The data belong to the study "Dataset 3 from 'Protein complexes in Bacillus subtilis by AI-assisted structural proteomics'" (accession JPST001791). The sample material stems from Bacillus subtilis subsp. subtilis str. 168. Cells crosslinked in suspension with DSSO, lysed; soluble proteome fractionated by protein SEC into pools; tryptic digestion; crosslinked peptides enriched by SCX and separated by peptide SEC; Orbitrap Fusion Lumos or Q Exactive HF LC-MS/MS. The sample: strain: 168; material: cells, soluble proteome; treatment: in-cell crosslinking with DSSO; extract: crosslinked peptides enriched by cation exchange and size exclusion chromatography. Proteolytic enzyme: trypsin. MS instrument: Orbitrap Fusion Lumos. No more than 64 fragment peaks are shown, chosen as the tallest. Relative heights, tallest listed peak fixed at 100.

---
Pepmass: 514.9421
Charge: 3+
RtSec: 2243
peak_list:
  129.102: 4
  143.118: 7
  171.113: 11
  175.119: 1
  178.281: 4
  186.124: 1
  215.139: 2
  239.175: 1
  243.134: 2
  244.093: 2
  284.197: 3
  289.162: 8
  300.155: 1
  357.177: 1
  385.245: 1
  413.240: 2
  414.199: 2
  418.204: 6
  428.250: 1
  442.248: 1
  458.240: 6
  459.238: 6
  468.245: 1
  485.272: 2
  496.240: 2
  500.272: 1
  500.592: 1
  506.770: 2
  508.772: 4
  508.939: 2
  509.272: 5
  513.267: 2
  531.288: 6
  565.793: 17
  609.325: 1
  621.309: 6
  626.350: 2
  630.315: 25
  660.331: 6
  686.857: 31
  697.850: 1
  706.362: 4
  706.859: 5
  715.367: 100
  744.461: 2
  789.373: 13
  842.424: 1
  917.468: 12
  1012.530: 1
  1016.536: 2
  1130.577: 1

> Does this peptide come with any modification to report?
No, there is none to report.

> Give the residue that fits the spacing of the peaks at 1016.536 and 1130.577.
The distance between the peaks is 114.041, which fits the residue mass of asparagine (N), 114.043.

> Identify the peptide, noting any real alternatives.
LGLENVKEELENR [near certain, 99%]

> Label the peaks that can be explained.
715.367 = y12(2+), 686.857 = y11(2+), 630.315 = y10(2+), 565.793 = y9(2+), 789.373 = y6, 917.468 = y7, 171.113 = b2, 289.162 = y2, 143.118 = a2, 418.204 = y3, 459.238 = y7(2+), 621.309 = y10-H2O(2+), 458.240 = y11(3+), 531.288 = y4, 660.331 = y5, 509.272 = parent-NH3(3+), 706.859 = y12-NH3(2+), 706.362 = y12-H2O(2+), 508.772 = y8(2+), 284.197 = b3, 508.939 = parent-H2O(3+), 506.770 = b9(2+), 1016.536 = y8, 244.093 = EN internal, 215.139 = LE-CO internal, 243.134 = LE internal, 413.240 = b4, 414.199 = GLEN internal, 626.350 = b6, 300.155 = GLE internal, 1130.577 = y9, 357.177 = LEN internal, 442.248 = b8(2+), 500.272 = KEEL internal, 175.119 = y1, 609.325 = b6-NH3, 1012.530 = b9, 385.245 = a4